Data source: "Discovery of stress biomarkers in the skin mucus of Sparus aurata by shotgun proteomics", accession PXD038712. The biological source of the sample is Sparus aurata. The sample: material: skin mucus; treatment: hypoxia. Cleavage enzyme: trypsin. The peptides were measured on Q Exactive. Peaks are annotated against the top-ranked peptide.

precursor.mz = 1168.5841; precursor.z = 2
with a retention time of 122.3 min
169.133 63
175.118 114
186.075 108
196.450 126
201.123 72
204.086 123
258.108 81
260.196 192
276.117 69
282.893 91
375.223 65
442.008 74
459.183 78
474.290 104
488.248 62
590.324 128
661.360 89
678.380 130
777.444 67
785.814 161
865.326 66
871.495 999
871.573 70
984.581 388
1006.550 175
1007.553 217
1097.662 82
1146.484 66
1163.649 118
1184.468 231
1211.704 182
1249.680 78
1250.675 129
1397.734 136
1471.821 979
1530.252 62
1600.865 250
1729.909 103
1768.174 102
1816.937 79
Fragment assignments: 871.495 is y8+; 1471.821 is y13+; 984.581 is y9+; 1600.865 is y14+; 1211.704 is y11+; 590.324 is y5+; 175.118 is y1+; 661.360 is y6+; 1097.662 is y10+; 258.108 is b3-H2O+; 459.183 is internal NSQE; 276.117 is b3+; 865.326 is b8+; 488.248 is internal PYNI
Sequences that fit:
1) SSTMNSQEPYNILPLASSQIR (confidence 99%)
Modified residues: none
Molecular formula: C99H162N28O35S
Theoretical neutral mass: 2335.1478 Da
Mass error: +2.5 ppm
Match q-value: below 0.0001
Protein: Conserved oligomeric Golgi complex subunit 1 (COG1, A0A671UI04)
Location: 900-920
Protein's organism: Sparus aurata
Order not fixed by the main ion series: S1-T3, M4-Q7, P9-Y10, P14-L15, S17-I20